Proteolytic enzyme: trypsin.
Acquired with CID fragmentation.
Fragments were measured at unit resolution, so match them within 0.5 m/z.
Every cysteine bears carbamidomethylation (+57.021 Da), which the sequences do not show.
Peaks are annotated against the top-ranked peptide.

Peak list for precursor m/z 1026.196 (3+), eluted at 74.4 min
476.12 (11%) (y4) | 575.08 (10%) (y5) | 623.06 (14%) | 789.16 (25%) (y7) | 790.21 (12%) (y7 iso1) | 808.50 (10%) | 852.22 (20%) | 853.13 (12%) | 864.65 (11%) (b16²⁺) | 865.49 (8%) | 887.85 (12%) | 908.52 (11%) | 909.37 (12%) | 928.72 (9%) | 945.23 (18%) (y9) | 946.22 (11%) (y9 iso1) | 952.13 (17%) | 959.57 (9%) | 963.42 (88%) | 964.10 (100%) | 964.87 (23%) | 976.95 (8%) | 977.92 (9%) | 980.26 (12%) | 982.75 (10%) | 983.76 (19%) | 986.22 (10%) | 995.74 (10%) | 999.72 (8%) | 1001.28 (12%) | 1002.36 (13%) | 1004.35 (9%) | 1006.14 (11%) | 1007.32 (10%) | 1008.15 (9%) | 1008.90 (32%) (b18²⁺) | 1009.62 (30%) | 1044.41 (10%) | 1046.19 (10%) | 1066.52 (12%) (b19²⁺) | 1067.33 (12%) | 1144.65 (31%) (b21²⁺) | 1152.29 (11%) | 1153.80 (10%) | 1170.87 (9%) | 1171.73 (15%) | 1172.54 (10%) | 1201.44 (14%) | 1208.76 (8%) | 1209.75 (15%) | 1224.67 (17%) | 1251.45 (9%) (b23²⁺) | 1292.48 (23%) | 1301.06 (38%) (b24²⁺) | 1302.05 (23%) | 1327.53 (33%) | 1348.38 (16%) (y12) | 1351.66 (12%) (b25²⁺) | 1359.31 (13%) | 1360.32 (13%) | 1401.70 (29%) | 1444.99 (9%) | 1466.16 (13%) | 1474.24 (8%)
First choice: KFILPENANMEAISAVCQDGVLTVTVEK 90%
Modified residues: only the fixed ones | Molecular formula: C134H222N34O44S2 | Monoisotopic mass: 3075.5621 Da | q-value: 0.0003